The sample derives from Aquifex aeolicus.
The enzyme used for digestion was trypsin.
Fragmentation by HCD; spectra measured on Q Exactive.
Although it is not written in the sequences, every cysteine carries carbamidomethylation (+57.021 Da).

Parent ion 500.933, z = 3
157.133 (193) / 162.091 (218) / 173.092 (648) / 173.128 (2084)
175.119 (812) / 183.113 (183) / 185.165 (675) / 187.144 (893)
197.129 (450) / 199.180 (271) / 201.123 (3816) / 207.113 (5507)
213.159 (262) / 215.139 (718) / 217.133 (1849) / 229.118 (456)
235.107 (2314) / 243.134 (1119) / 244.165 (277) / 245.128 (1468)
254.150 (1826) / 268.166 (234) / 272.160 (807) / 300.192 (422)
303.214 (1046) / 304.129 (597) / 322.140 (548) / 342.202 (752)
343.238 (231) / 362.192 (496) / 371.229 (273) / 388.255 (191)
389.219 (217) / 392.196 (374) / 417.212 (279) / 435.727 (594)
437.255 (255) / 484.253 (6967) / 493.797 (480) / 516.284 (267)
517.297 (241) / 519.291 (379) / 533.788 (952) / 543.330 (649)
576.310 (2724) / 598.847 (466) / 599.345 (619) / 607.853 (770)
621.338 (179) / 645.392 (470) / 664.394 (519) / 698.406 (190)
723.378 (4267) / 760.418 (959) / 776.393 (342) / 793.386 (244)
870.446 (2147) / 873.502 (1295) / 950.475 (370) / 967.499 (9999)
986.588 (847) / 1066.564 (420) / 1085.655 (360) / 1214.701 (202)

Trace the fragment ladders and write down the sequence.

Charge 3+ and m/z 500.933 put the neutral mass of the precursor at 1499.777 Da.

Stepping through the y ions from the C-terminus, beginning from water plus a proton (19.018):
y1 175.119: +156.101 = R
y2 303.214: +128.095 = K
y4 519.291: +216.077 = a gap that may be D + T, or E + S (this step gives no order)
y5 576.310: +57.019 = G
y6 723.378: +147.068 = F
y7 870.446: +147.068 = F
y8 967.499: +97.053 = P
y9 1066.564: +99.065 = V
From the end of the y ladder to the whole peptide (MH+): 434.22 = an unresolved gap

We read the b series from the N-terminus, starting from a proton (1.007):
b2 235.107: +234.100 = a gap that may be A + Y, or F + S, or H + P (this step gives no order)
b3 322.140: +87.033 = S

Across the two ladders, b 322.140 to the complement of y 1066.564: 113.09 = L/I

These singly charged ions give only part of the sequence: <gap 234.100>SLVPFFG<gap 216.077>KR. L is written for L/I.

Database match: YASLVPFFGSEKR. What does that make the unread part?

YA accounts for the 234.100 gap (calc. 234.100).
SE accounts for the 216.077 gap (calc. 216.075).
Peptide mass: 1499.777 Da (calculated).

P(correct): 0.99
Peak assignments: 173.128 internal-SL-CO, 175.119 y1, 183.113 internal-SL-H2O, 185.165 internal-LV-CO, 197.129 internal-VP, 201.123 internal-SL, 207.113 a2, 213.159 internal-LV, 217.133 internal-PF-CO, 235.107 b2, 245.128 internal-PF, 254.150 internal-ASL-H2O, 272.160 internal-ASL, 300.192 internal-SLV, 303.214 y2, 304.129 b3-H2O, 322.140 b3, 362.192 y6++, 371.229 internal-ASLV, 392.196 internal-PFF, 417.212 b4-H2O, 435.727 y7++, 484.253 y8++, 516.284 b5-H2O, 519.291 y4, 533.788 y9++, 576.310 y5, 723.378 y6, 870.446 y7, 950.475 y8-NH3, 967.499 y8, 1066.564 y9
Probably mixed in: ATIEVIIDKELQK (3+), giving 173.092 b2, 388.255 y3, 517.297 y4, 645.392 y5, 760.418 y6, 873.502 y7, 986.588 y8, 1085.655 y9, 1214.701 y10